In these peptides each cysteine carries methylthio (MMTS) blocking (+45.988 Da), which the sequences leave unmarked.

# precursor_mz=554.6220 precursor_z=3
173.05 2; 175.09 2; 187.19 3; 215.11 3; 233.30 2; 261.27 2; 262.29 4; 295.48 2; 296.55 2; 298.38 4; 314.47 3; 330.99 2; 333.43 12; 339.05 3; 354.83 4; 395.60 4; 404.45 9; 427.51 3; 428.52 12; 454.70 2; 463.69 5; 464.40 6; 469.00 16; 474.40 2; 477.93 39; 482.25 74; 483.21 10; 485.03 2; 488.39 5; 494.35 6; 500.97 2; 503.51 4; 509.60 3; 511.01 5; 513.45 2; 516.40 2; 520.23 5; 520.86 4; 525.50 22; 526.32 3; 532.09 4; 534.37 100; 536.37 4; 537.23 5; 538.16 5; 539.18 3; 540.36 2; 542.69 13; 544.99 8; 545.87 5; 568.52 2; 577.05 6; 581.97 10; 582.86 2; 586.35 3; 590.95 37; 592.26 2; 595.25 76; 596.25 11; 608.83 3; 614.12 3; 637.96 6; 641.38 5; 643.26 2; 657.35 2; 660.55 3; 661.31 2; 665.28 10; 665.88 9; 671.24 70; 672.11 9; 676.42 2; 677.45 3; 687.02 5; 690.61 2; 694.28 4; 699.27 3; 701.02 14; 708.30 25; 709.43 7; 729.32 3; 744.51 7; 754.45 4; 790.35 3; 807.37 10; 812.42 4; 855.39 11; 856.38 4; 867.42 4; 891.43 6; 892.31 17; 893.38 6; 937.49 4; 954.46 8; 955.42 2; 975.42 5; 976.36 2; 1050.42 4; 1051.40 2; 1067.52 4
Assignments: y1 175.09, y5 595.25, y6 708.30, y7 855.39, y7(2+) 428.52, y9(2+) 542.69, b7 694.28, b8 807.37, b8(2+) 404.45, b9 954.46, b9(2+) 477.93, b10 1067.52, b10(2+) 534.37, b12(2+) 665.28, b13(2+) 701.02, b9-18(2+) 469.00, b10-18(2+) 525.50, b5 or y4 482.25, b11-18(2+) or y10-18(2+) 581.97, y10(2+) or b11(2+) 590.95, y5 13C 596.25, y6 13C 709.43, y7 13C 856.38, b9 13C 955.42
Top hit: QGKPAPDIFLICASR
Est. probability: 99%
Mods: only the fixed ones
Molecular formula: C73H120N20O20S2
Theoretical neutral mass: 1660.8429 Da
Error: +0.8 ppm
Bond coverage: 8 of 14

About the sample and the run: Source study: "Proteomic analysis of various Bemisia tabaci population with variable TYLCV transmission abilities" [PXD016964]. Source species: Bemisia tabaci. The sample: material: whole adult insects; medium: cotton seedlings. Peptides were generated by digestion with trypsin. Spectra were acquired on LTQ Orbitrap Velos. Fragment m/z values are accurate only to about 0.5.